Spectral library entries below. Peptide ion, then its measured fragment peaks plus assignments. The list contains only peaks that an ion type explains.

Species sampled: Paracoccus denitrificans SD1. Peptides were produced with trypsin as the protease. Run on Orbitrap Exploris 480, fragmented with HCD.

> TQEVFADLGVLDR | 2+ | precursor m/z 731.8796
(101.0711,3) imm Q, (102.0554,3) imm E, (120.0805,16) imm F, (159.0765,8) int(AD-CO), (175.1188,36) y1
(187.0714,15) int(AD), (201.1228,5) int(EV-CO), (202.1188,9) a2, (212.1028,9) b2-H2O, (213.0863,12) b2-NH3
(213.1588,4) int(VL), (229.1185,5) int(EV), (230.1134,81) b2, (258.1079,20) int(QE), (341.1475,4) b3-H2O
(342.1302,4) b3-NH3, (357.1769,4) int(QEV), (359.1559,71) b3, (403.2287,10) y3, (458.2238,14) b4
(559.3169,18) y5, (672.4077,38) y6, (787.4299,23) y7, (858.4669,33) y8, (1005.5366,100) y9
(1104.6021,37) y10, (1233.6466,55) y11
Probability: 0.99

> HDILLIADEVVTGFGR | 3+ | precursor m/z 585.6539
(175.1190,13) y1, (187.0705,11) int(AD), (201.1234,12) int(VT), (245.0758,11) int(DE), (253.0927,11) b2
(353.2173,8) b6^2, (366.1777,14) b3, (379.2093,7) y3, (436.2306,53) y4, (479.2616,35) b4
(537.2773,100) y5, (592.3424,79) b5, (636.3475,97) y6, (705.4296,40) b6, (735.4194,23) y7
(776.4626,8) b7, (891.4899,26) b8, (979.4753,11) y9, (1020.5389,49) b9
Probability: 0.99

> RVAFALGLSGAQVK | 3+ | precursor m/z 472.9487
(101.0716,10) imm Q, (120.0810,16) b2-NH3^2, (129.0660,3) int(GA), (129.1022,5) y1-H2O, (143.1180,25) int(VA-CO)
(145.0606,4) int(SG), (147.1127,8) y1, (157.1334,4) int(AL-CO), (171.1127,8) int(VA), (185.1283,4) int(AL)
(200.1033,4) int(AQ), (201.1232,4) int(LS), (216.0982,5) int(SGA), (228.1344,5) int(QV), (246.1807,10) y2
(257.1234,9) int(GAQ), (295.1689,7) y6^2, (327.2149,5) b3, (329.7050,3) b6^2, (344.1559,12) int(SGAQ)
(357.2137,5) y3-NH3, (358.2164,8) b7^2, (371.2147,6) y8-H2O^2, (374.2398,7) y3, (445.2780,7) y4
(502.2982,35) y5, (517.3254,21) a5, (545.3192,100) b5, (589.3303,86) y6, (630.4075,15) a6
(658.4022,21) b6, (687.4299,8) a7, (702.4127,10) y7, (715.4243,90) b7, (741.4269,4) y8-H2O
(759.4352,37) y8, (800.5103,7) a8, (828.5118,8) b8
Probability: 0.99

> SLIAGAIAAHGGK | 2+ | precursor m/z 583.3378
(84.0814,3) imm K-NH3, (86.0970,100) imm L/I, (110.0715,10) imm H, (129.1022,4) y1-H2O, (130.0867,2) y1-NH3
(147.1125,3) y1, (157.1333,8) int(IA-CO), (173.1283,32) a2, (185.1284,9) int(IA), (201.1230,39) b2
(261.1557,3) y3, (314.2075,18) b3, (398.2144,8) y4, (426.7382,3) y10^2, (540.2888,9) y6
(653.3707,9) y7, (724.4059,2) y8, (781.4323,27) y9, (852.4671,36) y10, (965.5472,8) y11
Probability: 0.99

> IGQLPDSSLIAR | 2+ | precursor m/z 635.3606
(101.0714,23) imm Q, (158.0921,3) y1-NH3, (171.1128,7) b2, (175.1189,13) y1, (186.0873,26) int(GQ)
(271.1760,6) a3, (299.1712,64) b3, (384.2606,5) a4, (412.2558,5) b4, (429.7369,11) y8^2
(486.2792,3) y9^2, (646.3880,11) y6, (761.4165,4) y7, (858.4673,100) y8, (971.5488,13) y9
(1156.6262,5) y11
Probability: 0.99

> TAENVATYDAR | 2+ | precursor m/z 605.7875
(84.0450,2) imm E-H2O, (102.0555,5) imm E, (145.0971,54) a2, (158.0927,1) y1-NH3, (173.0920,57) b2
(175.1192,5) y1, (186.1237,5) int(NV-CO), (201.0865,6) int(AE), (214.1187,2) int(NV), (216.0976,2) int(EN-CO)
(226.0823,7) int(EN-H2O), (244.0933,18) int(EN), (246.1560,50) y2, (284.1238,2) b3-H2O, (302.1348,13) b3
(315.1300,6) int(AEN), (325.1507,7) int(ENV-H2O), (343.1616,4) int(ENV), (344.1575,1) y3-NH3, (361.1830,6) y3
(386.2035,1) int(NVAT), (388.1800,2) a4, (398.1657,2) b4-H2O, (399.1503,5) b4-NH3, (416.1775,13) b4
(487.2491,4) a5, (497.2355,2) b5-H2O, (498.2238,7) b5-NH3, (515.2472,9) b5, (524.2448,14) y4
(625.2938,31) y5, (678.3187,4) y6-H2O, (696.3303,100) y6, (795.3986,25) y7, (909.4438,31) y8
(1020.4730,2) y9-H2O, (1021.4648,6) y9-NH3, (1038.4839,21) y9, (1109.5149,1) y10
Probability: 0.99